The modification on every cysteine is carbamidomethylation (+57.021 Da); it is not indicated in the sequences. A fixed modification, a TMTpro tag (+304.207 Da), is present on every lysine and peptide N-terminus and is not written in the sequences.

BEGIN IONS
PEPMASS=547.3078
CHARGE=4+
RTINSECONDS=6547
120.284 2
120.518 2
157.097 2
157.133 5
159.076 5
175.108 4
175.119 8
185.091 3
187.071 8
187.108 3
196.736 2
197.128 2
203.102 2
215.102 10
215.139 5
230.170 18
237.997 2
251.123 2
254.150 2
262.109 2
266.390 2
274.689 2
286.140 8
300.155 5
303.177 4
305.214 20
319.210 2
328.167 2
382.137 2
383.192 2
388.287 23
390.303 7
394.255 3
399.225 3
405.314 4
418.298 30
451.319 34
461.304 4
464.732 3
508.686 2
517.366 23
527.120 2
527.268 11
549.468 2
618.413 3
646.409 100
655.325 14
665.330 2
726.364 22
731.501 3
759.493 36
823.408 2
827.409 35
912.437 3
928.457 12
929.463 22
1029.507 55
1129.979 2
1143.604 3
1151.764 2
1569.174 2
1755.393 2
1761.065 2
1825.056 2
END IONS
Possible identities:
1) IVEIVDAITTTAQSHQR (confidence 99%)
Modified residues: only the fixed ones
Molecular formula: C88[13C]7H161N25[15N]2O31
Precursor mass error: -0.3 ppm
Bonds covered: 12 of 16
Neutral mass: 2185.202 Da
Order not shown by the fragments: V5-I8, S14-H15
Fragment assignments: 646.409 -> b3 | 1029.507 -> y9 | 759.493 -> b4 | 827.409 -> y7 | 418.298 -> b1 | 517.366 -> b2 | 726.364 -> y6 | 305.214 -> whole tag | 655.325 -> y5 | 928.457 -> y8 | 527.268 -> y4 | 215.102 -> internal VD | 286.140 -> internal VDA | 175.119 -> y1 | 187.071 -> internal DA | 390.303 -> a1 | 215.139 -> internal IT | 159.076 -> internal DA-CO | 300.155 -> internal DAI | 303.177 -> y2 | 175.108 -> internal TT-CO | 731.501 -> a4 | 185.091 -> internal TT-H2O | 618.413 -> a3 | 187.108 -> internal VD-CO | 464.732 -> y8^2 | 399.225 -> internal IVDA | 328.167 -> y5^2 | 197.128 -> internal IT-H2O | 203.102 -> internal TT

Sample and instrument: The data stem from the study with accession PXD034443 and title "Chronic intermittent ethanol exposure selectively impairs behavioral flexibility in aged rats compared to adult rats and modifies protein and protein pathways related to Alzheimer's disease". Organism: Rattus norvegicus. Sample details: material: hippocampus; time: young adult (8 weeks old at start); extract: phosphopeptide enrichment; tmt mix: ethanol gavage and water gavage rats; fraction: 3. Protein cleavage by trypsin. Instrument for these spectra: Q Exactive HF.